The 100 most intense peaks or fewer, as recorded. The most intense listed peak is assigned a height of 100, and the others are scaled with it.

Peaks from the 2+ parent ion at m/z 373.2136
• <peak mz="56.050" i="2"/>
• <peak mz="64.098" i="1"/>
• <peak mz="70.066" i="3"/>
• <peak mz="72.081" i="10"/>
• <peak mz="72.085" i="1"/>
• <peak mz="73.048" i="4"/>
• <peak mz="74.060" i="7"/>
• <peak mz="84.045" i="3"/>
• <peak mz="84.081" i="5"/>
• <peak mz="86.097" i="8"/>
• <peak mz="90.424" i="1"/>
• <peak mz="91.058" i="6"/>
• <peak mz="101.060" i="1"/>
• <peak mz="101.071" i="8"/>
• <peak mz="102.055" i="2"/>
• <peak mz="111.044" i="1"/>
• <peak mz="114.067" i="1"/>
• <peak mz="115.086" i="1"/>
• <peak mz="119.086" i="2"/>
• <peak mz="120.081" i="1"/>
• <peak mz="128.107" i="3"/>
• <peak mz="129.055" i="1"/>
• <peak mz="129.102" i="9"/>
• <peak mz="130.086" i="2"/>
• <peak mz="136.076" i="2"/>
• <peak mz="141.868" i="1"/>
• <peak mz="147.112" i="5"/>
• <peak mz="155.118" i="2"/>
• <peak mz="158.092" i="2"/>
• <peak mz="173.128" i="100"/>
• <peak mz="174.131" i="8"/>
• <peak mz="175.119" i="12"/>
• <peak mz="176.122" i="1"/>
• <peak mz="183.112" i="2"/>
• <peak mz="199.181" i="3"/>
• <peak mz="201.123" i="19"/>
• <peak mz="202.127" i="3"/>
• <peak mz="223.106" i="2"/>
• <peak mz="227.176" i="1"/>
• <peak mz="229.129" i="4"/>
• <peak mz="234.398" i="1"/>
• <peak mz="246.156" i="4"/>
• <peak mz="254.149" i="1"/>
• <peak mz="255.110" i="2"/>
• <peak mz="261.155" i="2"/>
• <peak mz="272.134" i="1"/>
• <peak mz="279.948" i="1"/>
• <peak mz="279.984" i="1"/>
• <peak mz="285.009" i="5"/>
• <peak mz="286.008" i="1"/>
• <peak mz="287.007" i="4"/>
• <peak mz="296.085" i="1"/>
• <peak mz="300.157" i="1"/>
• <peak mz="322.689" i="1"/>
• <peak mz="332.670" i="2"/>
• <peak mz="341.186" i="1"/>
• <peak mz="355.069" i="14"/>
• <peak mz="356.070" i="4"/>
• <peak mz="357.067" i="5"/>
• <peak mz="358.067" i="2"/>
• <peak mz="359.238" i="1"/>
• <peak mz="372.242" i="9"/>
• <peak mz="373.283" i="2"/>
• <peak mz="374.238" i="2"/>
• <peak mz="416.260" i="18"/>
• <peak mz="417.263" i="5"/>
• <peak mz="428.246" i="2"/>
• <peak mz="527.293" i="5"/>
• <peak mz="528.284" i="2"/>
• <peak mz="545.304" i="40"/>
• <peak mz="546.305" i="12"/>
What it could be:
1) TVEGIAR [very high]
Theoretical neutral mass: 744.4130 Da
Precursor error: -0.5 ppm
Share of listed intensity explained: 67%
Cleavages seen: 6 of 6
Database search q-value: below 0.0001
Taxon: Bacillus atrophaeus
Measured neutral mass: 744.413 Da
Order not fixed by the main ion series: none
Assignments:
ion	m/z
imm(V)	72.081
a1+	74.060
imm(E-H2O)	84.045
imm(L/I)	86.097
imm(E)	102.055
y1-NH3+	158.092
a2+	173.128
a2+ iso1	174.131
y1+	175.119
y1+ iso1	176.122
b2-H2O+	183.112
b2+	201.123
b2+ iso1	202.127
y2-NH3+	229.129
y2+	246.156
internal-EGI	300.157
y6++	322.689
y3+	359.238
y4+	416.260
y4+ iso1	417.263
y5-H2O+	527.293
y5+	545.304
y5+ iso1	546.305

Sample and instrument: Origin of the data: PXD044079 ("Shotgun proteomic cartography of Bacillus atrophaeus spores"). Organism of origin: Bacillus atrophaeus ATCC 9372. The sample: strain: ATCC 9372; material: spores; extract: SDS-PAGE single band, trypsin digest. Digestion of the proteins employed trypsin. The mass spectrometer used for acquisition was Q Exactive HF.